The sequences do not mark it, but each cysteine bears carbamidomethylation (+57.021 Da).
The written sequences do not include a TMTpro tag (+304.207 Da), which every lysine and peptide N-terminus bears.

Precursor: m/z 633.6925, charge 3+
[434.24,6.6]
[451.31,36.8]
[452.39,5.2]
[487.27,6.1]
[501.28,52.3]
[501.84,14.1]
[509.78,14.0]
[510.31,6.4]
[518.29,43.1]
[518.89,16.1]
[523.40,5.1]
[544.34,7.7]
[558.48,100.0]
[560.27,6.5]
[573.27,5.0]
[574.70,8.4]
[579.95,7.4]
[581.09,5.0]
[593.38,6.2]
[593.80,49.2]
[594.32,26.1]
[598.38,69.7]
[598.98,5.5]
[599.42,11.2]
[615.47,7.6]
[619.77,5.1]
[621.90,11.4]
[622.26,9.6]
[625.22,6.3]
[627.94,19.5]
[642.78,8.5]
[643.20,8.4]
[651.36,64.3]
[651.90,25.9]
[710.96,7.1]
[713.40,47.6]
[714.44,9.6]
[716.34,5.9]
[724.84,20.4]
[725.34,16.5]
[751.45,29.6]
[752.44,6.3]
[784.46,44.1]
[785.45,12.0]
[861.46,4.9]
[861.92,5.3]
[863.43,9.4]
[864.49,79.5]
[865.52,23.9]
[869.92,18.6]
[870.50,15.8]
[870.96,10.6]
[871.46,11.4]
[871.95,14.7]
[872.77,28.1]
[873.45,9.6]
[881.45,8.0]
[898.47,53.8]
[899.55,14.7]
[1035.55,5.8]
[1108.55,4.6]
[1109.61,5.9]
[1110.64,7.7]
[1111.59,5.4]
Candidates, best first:
* EFGLLHNADFK (confident, 99%)
Formula: C76[13C]14H137N17[15N]4O23 | Calculated monoisotopic mass: 1898.0547 Da | Mass error: +0.5 ppm | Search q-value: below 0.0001 | Order not fixed by the main ion series: E1-L4
Matched peaks: 451.31 -> y1, 598.38 -> y2, 713.40 -> y3, 784.46 -> y4, 898.47 -> y5, 1035.55 -> y6, 518.29 -> y6++, 574.70 -> y7++, 751.45 -> b4, 864.49 -> b5, 501.28 -> b6++, 558.48 -> b7++, 593.80 -> b8++, 651.36 -> b9++, 881.45 -> y5-NH3, 627.94 -> precursor-H2O+++, 452.39 -> y1 isotope, 714.44 -> y3 isotope, 752.44 -> b4 isotope, 785.45 -> y4 isotope, 865.52 -> b5 isotope, 899.55 -> y5 isotope

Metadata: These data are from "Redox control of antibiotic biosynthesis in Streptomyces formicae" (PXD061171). The specimen is from Streptomyces formicae. Recorded for this sample: material: whole-cell biomass; medium: SFM agar; time: 5 days growth. Protease: trypsin. Spectra were recorded on Orbitrap Eclipse using CID fragmentation. Fragments were measured at unit resolution, so match them within 0.5 m/z.